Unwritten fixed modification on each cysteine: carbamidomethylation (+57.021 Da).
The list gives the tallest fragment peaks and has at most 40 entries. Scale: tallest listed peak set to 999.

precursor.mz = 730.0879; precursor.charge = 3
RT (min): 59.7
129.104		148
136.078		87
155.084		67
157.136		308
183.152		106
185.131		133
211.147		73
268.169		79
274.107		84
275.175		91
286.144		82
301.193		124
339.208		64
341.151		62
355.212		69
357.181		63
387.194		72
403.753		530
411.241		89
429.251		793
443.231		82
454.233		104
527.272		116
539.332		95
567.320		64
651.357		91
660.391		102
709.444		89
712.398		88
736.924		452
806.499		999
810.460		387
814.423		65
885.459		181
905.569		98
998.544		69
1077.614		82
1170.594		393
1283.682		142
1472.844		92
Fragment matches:
355.212 y3
539.332 y5
709.444 y7
806.499 y8
403.753 y8++
905.569 y9
651.357 b6
814.423 b7
885.459 b8
443.231 b8++
998.544 b9
1170.594 b11
1283.682 b12
129.104 y1-H2O
155.084 b3-H2O++
157.136 int. AI-CO
185.131 int. AI
268.169 int. PGL
286.144 int. IGD
339.208 int. PGLA
357.181 int. AIGD
136.078 Y immonium
Sequence: TN[-17.0265]KPNIYAIGDIVPGLALAHK (35%); alternatively TNKPN[-17.0265]IYAIGDIVPGLALAHK (35%)
Precursor neutral mass: 2187.242 Da

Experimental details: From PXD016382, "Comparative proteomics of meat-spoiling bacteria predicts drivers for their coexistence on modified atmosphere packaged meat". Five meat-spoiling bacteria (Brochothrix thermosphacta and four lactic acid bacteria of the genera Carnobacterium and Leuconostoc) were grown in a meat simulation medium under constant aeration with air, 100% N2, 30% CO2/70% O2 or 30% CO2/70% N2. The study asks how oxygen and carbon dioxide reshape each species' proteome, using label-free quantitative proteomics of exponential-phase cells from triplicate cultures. Conditions of this sample: material: bacterial cells; medium: meat simulation medium; time: exponential growth phase. Protease used: trypsin. Recorded with HCD fragmentation (instrument: Q Exactive HF-X).